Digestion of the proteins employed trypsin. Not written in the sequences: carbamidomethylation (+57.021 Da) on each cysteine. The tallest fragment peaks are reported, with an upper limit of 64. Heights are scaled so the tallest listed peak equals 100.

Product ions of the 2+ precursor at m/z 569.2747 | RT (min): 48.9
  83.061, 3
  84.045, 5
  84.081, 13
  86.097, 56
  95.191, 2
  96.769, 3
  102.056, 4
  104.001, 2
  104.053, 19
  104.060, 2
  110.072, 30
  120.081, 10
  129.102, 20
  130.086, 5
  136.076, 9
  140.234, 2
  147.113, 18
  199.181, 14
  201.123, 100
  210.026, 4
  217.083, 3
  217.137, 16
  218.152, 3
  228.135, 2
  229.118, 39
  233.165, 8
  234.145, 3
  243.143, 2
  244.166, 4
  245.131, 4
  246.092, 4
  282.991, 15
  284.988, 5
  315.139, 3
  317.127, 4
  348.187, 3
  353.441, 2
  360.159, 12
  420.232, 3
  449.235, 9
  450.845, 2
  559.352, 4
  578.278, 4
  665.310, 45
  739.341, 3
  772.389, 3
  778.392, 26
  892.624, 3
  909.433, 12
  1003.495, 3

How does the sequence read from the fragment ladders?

Given a precursor m/z of 569.2747 and a charge of 2+, the neutral mass equals 1136.535 Da.

The y ions, taken from the C-terminus, build up from water plus a proton (19.018):
y1 147.113: +128.095 = K
y2 234.145: +87.032 = S
y3 348.187: +114.042 = N
y4 449.235: +101.048 = T
y5 578.278: +129.043 = E
y6 665.310: +87.032 = S
y7 778.392: +113.082 = L/I
y8 909.433: +131.041 = M
Gap between the last y ion and the whole peptide (MH+): 228.11 = a gap that may be D + L/I, or E + V, or M + P (this step gives no order)

Reading from the N-terminal end, the b series starts at a proton (1.007):
b2 229.118: +228.111 = a gap that may be D + L/I, or E + V, or M + P (this step gives no order)
b3 360.159: +131.041 = M

Partial sequence: [228.111 Da]MLSETNSK. L is written for L/I.

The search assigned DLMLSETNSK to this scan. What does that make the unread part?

DL weighs 228.111, for the gap of 228.111.
Whole peptide: calculated 1136.538 Da, measured 1136.535.

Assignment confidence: near certain, 99%
Ions assigned: 84.045 imm. E-H2O | 84.081 imm. K-NH3 | 86.097 imm. L/I | 102.056 imm. E | 104.053 imm. M | 129.102 y1-H2O | 130.086 y1-NH3 | 147.113 y1 | 201.123 a2 | 217.083 SE internal | 217.137 LM-CO internal | 229.118 b2 | 234.145 y2 | 245.131 LM internal | 348.187 y3 | 360.159 b3 | 449.235 y4 | 578.278 y5 | 665.310 y6 | 778.392 y7 | 909.433 y8